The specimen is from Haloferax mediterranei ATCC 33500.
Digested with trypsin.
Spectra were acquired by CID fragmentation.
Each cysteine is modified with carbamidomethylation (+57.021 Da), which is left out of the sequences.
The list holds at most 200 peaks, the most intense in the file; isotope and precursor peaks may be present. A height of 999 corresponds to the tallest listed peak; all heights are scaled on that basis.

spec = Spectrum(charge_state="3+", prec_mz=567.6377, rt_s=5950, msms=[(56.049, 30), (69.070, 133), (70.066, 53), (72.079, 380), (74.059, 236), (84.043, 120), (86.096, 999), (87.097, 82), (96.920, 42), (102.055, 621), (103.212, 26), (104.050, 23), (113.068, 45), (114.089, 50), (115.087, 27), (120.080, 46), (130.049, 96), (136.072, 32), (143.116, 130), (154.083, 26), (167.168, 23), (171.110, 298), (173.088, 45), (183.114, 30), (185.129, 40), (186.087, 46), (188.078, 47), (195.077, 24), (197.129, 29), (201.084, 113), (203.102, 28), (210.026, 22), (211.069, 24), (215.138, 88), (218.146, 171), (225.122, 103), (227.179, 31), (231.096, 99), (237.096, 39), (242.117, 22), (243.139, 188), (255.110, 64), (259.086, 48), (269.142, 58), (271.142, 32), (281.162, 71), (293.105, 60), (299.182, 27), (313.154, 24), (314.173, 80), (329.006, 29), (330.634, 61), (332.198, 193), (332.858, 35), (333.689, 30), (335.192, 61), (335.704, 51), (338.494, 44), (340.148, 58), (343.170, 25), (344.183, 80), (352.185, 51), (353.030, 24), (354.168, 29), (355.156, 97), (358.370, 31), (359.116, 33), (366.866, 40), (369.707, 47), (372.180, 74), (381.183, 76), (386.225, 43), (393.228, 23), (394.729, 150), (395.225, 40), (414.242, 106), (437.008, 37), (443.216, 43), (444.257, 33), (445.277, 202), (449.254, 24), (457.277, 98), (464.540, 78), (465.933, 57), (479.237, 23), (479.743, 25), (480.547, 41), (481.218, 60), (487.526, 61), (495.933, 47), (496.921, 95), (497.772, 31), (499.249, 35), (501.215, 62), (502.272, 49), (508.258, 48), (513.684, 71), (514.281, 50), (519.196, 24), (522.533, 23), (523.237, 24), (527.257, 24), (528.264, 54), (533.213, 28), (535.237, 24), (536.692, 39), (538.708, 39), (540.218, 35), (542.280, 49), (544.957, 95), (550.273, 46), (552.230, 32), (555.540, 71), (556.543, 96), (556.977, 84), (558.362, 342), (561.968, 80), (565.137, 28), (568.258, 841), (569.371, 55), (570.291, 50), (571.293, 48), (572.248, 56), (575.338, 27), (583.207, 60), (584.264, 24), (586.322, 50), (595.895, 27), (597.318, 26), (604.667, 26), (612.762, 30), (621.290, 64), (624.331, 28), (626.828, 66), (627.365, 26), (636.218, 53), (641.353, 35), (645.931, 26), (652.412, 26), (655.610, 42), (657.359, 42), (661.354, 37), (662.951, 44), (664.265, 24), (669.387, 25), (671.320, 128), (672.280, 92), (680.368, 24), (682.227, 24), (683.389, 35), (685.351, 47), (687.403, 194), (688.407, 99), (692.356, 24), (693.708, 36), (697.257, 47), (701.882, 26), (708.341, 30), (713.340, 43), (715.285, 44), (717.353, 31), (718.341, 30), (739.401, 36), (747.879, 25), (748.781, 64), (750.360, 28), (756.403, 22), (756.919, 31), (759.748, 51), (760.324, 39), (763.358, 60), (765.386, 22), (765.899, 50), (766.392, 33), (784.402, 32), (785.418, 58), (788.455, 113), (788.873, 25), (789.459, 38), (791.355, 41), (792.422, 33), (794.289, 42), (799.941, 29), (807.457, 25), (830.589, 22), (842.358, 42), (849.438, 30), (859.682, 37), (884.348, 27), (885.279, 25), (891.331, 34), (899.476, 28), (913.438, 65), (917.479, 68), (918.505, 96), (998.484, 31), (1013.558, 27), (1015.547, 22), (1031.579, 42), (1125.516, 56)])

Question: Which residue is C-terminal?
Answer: Lysine [K].

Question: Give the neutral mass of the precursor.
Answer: The calculation (m/z − 1.00728) × 3 returns 1699.891 Da.

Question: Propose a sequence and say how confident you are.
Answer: VAELEELETELLNAK (confident, 99%)

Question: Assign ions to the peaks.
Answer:
mz,ion
72.08,immonium V
74.06,y1++
86.10,immonium L/I
102.06,immonium E
143.12,a2
171.11,b2
218.15,y2
332.20,y3
344.18,internal LET
394.73,y7++
395.23,b4-H2O
443.22,internal AELE
445.28,y4
501.22,internal ELEE
542.28,b5
558.36,y5
561.97,precursor-NH3+++
669.39,y6-H2O
671.32,b6
687.40,y6
688.41,y6 M+1
765.90,y13++
784.40,b7
788.46,y7
789.46,y7 M+1
792.42,y14-H2O++
899.48,y8-H2O
913.44,b8
917.48,y8
1013.56,y9-NH3
1125.52,b10-H2O

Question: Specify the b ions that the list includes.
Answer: b2, b5, b6, b7 and b8.

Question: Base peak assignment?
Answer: The peak at m/z 86.096 belongs to immonium L/I, i.e. the immonium ion of leucine or isoleucine.

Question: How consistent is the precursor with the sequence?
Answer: Computed m/z 567.6366, giving +1.9 ppm error.

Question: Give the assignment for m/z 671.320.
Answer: Identity of m/z 671.320: b6 - the first 6 residues (VAELEE), charge 1+.